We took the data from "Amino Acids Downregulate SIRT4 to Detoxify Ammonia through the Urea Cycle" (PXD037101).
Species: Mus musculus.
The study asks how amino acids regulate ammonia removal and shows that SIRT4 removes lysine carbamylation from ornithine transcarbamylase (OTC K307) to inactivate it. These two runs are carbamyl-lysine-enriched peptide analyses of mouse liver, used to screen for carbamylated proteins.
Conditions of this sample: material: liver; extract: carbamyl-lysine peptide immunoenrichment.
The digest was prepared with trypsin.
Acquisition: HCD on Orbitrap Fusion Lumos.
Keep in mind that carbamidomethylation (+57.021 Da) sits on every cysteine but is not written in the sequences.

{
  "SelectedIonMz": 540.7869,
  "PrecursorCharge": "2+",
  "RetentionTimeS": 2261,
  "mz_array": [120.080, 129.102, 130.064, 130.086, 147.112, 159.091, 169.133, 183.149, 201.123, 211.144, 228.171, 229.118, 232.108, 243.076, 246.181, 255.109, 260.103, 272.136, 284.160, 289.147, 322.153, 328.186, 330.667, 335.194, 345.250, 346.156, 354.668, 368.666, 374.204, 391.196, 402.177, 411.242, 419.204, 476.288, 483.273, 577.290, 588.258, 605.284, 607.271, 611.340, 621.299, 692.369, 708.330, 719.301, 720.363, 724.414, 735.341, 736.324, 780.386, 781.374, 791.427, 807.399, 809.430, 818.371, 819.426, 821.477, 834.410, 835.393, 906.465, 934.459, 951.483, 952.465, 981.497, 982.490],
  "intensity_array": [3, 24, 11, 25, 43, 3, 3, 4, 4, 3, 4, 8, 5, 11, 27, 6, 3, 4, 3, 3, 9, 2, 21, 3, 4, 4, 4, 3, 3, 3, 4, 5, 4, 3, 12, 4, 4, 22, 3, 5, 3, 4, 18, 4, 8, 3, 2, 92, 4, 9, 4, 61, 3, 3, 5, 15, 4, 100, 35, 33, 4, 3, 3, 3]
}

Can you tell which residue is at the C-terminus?
That is lysine (K).

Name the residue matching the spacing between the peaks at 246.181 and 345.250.
Delta = 99.069; match: valine (V) (residue mass 99.068).

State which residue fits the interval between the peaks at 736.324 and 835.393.
The gap equals 99.069 and corresponds to valine (V), which has a residue mass of 99.068.

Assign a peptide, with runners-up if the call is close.
1) DRFWMVVK (0.99)

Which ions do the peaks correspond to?
b6 (835.393), b5 (736.324), a6 (807.399), y1 (147.112), a7 (906.465), b7 (934.459), y2 (246.181), y1-NH3 (130.086), y1-H2O (129.102), b4 (605.284), a5 (708.330), y7++ (483.273), b2-NH3 (255.109), b4-NH3 (588.258), b3-NH3 (402.177), b5-NH3 (719.301), a4 (577.290), y2-H2O (228.171), b3 (419.204), y3 (345.250), b2 (272.136), internal RFWM (621.299), imm(W) (159.091), b6-NH3 (818.371), imm(F) (120.080), y4 (476.288), b5++ (368.666)

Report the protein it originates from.
Mitochondrial amidoxime reducing component 2 (Mtarc2, Q922Q1), residues 90 to 97.

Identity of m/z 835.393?
m/z 835.393 is assigned as b6, that is, the first 6 residues (DRFWMV), charge 1+.

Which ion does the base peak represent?
It is b6 at m/z 835.393: the first 6 residues (DRFWMV), charge 1+.